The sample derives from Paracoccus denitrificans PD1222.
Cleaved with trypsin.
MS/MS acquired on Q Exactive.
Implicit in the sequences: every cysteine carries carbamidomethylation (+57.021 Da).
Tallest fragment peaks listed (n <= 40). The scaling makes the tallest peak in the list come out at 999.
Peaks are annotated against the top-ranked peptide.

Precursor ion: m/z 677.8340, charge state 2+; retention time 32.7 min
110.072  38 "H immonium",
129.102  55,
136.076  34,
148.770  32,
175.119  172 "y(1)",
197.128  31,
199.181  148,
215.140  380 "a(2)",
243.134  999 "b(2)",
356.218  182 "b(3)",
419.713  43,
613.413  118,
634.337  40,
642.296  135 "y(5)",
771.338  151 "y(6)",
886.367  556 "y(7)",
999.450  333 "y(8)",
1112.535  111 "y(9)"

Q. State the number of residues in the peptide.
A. Residues: 11.

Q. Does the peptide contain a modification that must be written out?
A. No modifications to list.

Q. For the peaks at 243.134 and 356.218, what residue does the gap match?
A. gap=113.084; residue=leucine or isoleucine (L/I); residue mass=113.084

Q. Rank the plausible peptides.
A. LEIIDESENHR [99%]